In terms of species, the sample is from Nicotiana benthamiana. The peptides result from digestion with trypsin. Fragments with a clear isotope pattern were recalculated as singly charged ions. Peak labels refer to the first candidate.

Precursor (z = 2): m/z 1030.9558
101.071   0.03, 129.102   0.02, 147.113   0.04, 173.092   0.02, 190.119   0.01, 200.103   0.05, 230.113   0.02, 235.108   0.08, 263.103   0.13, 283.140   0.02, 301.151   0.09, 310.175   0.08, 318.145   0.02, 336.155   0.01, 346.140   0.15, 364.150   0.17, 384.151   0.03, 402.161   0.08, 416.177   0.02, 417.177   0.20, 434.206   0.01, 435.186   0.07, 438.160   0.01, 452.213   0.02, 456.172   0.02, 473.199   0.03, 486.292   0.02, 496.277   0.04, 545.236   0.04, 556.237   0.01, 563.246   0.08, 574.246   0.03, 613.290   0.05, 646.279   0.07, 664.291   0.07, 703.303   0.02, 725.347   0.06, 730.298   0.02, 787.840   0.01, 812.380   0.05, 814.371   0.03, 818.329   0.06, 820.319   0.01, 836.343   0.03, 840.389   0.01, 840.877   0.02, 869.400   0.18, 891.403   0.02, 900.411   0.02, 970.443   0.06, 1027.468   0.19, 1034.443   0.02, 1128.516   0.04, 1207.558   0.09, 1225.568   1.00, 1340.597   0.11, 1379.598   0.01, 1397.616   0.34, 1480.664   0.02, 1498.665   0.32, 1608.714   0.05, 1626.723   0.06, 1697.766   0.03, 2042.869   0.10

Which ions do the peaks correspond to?
y13 1225.568
y15 1397.616
y16 1498.665
b4-H2O 417.177
y11 1027.468
y9 869.400
b3 364.150
b3-H2O 346.140
b2 263.103
y14 1340.597
int(TAQ) 301.151
y13-H2O 1207.558
b5 563.246
int(QTGD) 402.161
a2 235.108
y2 310.175
b6 664.291
b6-H2O 646.279
b4 435.186
y7 725.347
y10 970.443
y17 1626.723
b8-H2O 818.329
int(AQ) 200.103
y13++ 613.290
y8 812.380
y17-H2O 1608.714
b5-H2O 545.236
y1 147.113
y4 496.277
y12 1128.516
b8 836.343
Q immonium 101.071
y18 1697.766
int(TA) 173.092
b7-H2O 703.303
b10 1034.443
y18-NH3++ 840.877
int(QT) 230.113
int(TAQ-H2O) 283.140
y16-H2O 1480.664
y1-H2O 129.102
a3 336.155
y15-H2O 1379.598

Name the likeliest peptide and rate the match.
{"DFTAQTGDPTGTGSGGDSVYK": "99%"}

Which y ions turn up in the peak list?
y1, y2, y4, y7, y8, y9, y10, y11, y12, y13, y14, y15, y16, y17 and y18.

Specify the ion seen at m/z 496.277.
That peak, m/z 496.277, is y4: the last 4 residues (SVYK), charge 1+.

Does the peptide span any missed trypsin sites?
No.

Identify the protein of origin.
Peptidyl-prolyl cis-trans isomerase (LOC104232804, A0A1U7X0M9, Nicotiana sylvestris), residues 113 to 133 (not unique: other genes encoding it, 1).